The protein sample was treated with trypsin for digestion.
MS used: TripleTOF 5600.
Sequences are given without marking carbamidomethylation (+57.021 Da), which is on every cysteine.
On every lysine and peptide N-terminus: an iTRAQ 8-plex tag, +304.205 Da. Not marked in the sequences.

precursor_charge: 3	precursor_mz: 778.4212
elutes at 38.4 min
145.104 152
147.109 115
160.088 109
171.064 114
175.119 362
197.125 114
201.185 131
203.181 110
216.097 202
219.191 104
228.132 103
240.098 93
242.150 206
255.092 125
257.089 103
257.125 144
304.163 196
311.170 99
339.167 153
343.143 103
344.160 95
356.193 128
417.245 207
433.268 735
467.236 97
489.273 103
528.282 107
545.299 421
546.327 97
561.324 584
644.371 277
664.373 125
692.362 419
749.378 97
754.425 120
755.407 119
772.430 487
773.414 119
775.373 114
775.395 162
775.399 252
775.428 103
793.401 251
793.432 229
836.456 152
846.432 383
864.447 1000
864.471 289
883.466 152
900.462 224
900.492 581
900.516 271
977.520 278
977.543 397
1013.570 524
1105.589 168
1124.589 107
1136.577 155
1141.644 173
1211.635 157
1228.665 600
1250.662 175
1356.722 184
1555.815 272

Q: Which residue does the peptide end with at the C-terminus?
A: That is arginine (R).

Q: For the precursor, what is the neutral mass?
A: 2332.242 Da, the result of (m/z minus 1.00728) times 3.

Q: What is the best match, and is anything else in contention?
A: QQMTALQSQLQQVQLER
Assignment confidence: 99%

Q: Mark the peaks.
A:
864.447  b5
433.268  b1
1228.665  y10
561.324  b2
900.492  y7
1013.570  y8
772.430  y6
545.299  y4
692.362  b3
977.543  b6
846.432  b5-H2O
175.119  y1
644.371  y5
775.399  b4-H2O
793.432  b4
417.245  y3
242.150  internal LQ
216.097  internal QS
304.163  y2
1356.722  y11
1141.644  y9
1105.589  b7
1211.635  y10-NH3
836.456  a5
883.466  y7-NH3
257.125  internal QQ
356.193  internal QQV
664.373  a3
754.425  y6-H2O
755.407  y6-NH3
528.282  y4-NH3
1124.589  y9-NH3
228.132  internal QV

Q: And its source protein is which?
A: Golgin subfamily A member 3 (Golga3, P55937), residues 534 to 550.

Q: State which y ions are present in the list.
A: y1, y2, y3, y4, y5, y6, y7, y8, y9, y10 and y11.

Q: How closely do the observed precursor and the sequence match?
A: Calculated m/z 778.4231 implies an error of -2.5 ppm.